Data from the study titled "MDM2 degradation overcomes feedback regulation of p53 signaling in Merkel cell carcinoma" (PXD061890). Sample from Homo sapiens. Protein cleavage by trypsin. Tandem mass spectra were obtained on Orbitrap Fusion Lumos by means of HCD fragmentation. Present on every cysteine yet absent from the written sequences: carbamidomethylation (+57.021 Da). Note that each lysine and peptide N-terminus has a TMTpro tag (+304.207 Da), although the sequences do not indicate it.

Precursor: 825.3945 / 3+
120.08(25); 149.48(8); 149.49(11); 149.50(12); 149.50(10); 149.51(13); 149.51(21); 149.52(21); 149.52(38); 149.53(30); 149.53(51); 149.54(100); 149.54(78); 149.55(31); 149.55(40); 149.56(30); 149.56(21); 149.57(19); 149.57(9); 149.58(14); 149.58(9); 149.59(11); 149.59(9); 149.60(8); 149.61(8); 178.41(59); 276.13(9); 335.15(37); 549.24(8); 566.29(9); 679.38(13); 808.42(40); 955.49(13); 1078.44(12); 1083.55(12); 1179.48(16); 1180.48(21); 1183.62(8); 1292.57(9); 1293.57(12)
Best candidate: CTLEFQVITGGHYDVDCR (99%)
Formula: C100[13C]7H165N27[15N]2O34S2
Calculated mass: 2473.1691 Da
Explained intensity: 25%
What each peak is:
immonium F: 120.08
y2: 335.15
y4: 549.24
b2: 566.29
b3: 679.38
b4: 808.42
b5: 955.49
y9: 1078.44
b6: 1083.55
y10: 1179.48
y10 M+1: 1180.48
y11: 1292.57
y11 M+1: 1293.57